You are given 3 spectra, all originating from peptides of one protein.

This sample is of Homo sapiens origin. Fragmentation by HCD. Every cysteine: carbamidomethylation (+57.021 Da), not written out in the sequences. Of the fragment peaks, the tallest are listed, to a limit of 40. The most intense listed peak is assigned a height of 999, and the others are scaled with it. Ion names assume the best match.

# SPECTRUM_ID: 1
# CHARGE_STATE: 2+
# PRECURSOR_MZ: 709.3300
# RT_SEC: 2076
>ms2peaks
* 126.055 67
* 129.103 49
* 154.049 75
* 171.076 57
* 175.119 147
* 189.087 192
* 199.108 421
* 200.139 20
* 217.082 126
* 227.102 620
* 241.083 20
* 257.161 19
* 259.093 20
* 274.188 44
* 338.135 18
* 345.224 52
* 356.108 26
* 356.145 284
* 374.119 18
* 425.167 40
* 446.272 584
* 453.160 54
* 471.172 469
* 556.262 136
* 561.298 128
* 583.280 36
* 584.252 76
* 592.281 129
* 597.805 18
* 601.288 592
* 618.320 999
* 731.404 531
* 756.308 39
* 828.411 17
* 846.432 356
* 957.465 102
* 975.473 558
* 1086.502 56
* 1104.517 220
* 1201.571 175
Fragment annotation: 175.12 y1+, 189.09 a2+, 199.11 int. EP-CO, 217.08 b2+, 227.10 int. EP, 241.08 int. EE-H2O, 257.16 y2-NH3+, 259.09 int. EE, 274.19 y2+, 338.14 int. EPE-H2O, 345.22 y3+, 356.11 int. EED-H2O, 356.15 int. EPE, 374.12 int. EED, 425.17 b4-H2O+, 446.27 y4+, 471.17 int. PEED, 561.30 y5+, 584.25 int. PEEDI, 592.28 y11-H2O++, 601.29 y11++, 618.32 y6+, 731.40 y7+, 846.43 y8+, 957.47 y9-H2O+, 975.47 y9+, 1086.50 y10-H2O+, 1104.52 y10+, 1201.57 y11+
Hits:
  SEPEEDIGDTAVR [90%]

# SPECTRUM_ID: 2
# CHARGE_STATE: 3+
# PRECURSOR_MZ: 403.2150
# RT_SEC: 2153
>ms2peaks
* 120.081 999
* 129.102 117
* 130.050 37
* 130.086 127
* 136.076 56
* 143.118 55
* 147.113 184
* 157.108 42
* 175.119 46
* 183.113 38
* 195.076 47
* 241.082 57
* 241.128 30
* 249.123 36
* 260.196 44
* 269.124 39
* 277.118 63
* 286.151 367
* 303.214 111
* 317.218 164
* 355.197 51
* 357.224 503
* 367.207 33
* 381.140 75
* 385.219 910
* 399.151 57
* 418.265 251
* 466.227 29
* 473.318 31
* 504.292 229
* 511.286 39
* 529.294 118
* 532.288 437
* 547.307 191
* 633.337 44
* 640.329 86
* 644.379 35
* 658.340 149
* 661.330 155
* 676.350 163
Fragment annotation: 120.08 Imm-F, 129.10 y1-H2O+, 130.09 y1-NH3+, 147.11 y1+, 249.12 int. FE-CO, 260.20 y2+, 269.12 b2-NH3+, 277.12 int. FE, 286.15 b2+, 317.22 y3+, 357.22 a3+, 367.21 b3-H2O+, 385.22 b3+, 418.27 y4+, 504.29 a4+, 529.29 y5-H2O+, 532.29 b4+, 547.31 y5+, 633.34 a5+, 658.34 y6-H2O+, 661.33 b5+, 676.35 y6+
Hits:
  REVFEETGIK [99%]

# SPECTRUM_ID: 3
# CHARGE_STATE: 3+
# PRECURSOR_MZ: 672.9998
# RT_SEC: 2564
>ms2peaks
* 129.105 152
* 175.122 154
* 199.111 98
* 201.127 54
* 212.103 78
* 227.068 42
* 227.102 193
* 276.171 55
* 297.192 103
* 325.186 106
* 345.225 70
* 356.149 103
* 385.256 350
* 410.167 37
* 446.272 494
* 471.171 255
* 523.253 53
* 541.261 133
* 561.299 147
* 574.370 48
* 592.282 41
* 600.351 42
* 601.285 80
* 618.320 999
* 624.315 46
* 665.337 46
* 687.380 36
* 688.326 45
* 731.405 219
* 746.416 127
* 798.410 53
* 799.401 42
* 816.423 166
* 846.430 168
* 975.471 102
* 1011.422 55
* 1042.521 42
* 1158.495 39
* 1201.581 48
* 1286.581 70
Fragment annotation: 212.10 int. PGG, 227.10 int. EP, 276.17 b2+, 325.19 int. PGGL, 345.23 y3+, 446.27 y4+, 471.17 int. PEED, 541.26 int. PGGLSE, 561.30 y5+, 592.28 y11-H2O++, 600.35 b6+, 601.29 y11++, 618.32 y6+, 687.38 b7+, 731.41 y7+, 798.41 b8-H2O+, 799.40 b8-NH3+, 816.42 b8+, 846.43 y8+, 975.47 y9+, 1042.52 b10+, 1201.58 y11+, 1286.58 b12+
Hits:
  KFPGGLSEPEEDIGDTAVR [99%]

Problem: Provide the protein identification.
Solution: Nucleoside diphosphate-linked moiety X motif 6 (NUDT6, P53370).

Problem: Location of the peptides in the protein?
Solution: KFPGGLSEPEEDIGDTAVR (172-190), SEPEEDIGDTAVR (178-190), REVFEETGIK (190-199).

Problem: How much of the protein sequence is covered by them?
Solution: Of the 316 residues in the protein, the peptides cover 28, or 9%.